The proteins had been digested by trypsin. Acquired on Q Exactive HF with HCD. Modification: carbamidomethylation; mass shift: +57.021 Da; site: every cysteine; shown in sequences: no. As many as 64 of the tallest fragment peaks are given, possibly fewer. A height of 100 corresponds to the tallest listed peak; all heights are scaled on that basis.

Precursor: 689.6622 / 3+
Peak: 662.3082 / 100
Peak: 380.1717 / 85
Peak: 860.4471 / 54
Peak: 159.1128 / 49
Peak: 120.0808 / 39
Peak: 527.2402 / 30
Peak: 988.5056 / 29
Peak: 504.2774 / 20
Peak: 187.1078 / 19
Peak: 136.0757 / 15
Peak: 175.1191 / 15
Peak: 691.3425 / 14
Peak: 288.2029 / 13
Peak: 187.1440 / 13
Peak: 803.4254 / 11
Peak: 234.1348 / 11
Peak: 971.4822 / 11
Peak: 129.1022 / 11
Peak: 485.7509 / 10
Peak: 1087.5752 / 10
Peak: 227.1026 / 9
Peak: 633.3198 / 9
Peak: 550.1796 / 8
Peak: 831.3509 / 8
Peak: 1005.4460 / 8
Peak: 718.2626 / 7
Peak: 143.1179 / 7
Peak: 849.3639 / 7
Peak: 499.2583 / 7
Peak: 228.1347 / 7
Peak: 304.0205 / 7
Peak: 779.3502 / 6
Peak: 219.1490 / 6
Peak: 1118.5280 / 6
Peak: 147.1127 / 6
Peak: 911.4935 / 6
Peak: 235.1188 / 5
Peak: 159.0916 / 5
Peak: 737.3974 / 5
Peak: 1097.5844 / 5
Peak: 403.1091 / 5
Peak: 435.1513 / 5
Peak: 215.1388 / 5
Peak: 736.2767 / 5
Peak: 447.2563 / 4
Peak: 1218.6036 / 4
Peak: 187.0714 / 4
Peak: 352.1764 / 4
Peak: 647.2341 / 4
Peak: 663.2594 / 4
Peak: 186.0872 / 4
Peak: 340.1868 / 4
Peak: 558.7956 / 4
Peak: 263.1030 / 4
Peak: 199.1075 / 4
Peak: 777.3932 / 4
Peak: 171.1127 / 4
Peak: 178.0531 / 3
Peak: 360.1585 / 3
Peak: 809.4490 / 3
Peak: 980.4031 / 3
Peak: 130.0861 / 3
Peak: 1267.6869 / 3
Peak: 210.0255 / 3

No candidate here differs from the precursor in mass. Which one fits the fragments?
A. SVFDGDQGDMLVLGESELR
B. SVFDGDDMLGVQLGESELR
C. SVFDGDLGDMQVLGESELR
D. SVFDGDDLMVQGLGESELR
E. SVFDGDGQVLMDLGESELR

Candidate D: SVFDGDDLMVQGLGESELR. Matches among the b and y ions: 6 for A, 9 for B, 6 for C, 13 for D and 6 for E.

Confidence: 0.99
Ions assigned: 120.0808 immonium F, 143.1179 int(GL-CO), 159.1128 a2, 171.1127 int(GL), 175.1191 y1, 186.0872 int(QG), 187.0714 int(GE), 187.1078 b2, 228.1347 int(VQ), 263.1030 int(FD), 288.2029 y2, 360.1585 int(DLM), 403.1091 int(DGDD), 435.1513 int(FDGD), 485.7509 y9-H2O^2+, 504.2774 y4, 633.3198 y5, 718.2626 b7-H2O, 736.2767 b7, 803.4254 y7, 831.3509 b8-H2O, 849.3639 b8, 860.4471 y8, 971.4822 y9-NH3, 980.4031 b9, 988.5056 y9, 1087.5752 y10, 1218.6036 y11